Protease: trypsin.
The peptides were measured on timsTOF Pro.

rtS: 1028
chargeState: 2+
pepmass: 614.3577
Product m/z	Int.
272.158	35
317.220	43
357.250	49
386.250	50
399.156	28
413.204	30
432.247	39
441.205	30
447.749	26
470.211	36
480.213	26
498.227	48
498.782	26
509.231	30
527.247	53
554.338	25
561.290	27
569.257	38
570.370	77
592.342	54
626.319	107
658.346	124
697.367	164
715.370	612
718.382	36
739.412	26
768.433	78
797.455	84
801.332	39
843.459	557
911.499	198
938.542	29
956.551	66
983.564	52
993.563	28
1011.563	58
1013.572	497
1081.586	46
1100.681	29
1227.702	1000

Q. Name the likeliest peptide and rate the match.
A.
* TLGIKGPEDVAK, very high

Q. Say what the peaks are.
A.
272.16 → b3
317.22 → y3
399.16 → int GPED
432.25 → y4
498.78 → y10-NH3^2
561.29 → y5
570.37 → b6
658.35 → y6
697.37 → y7-H2O
715.37 → y7
843.46 → y8
911.50 → b9
938.54 → y9-H2O
956.55 → y9
1013.57 → y10
1081.59 → b11
1227.70 → p

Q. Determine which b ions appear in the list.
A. b3, b6, b9 and b11.

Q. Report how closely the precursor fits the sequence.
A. Error +11.2 ppm vs. calculated m/z 614.3508.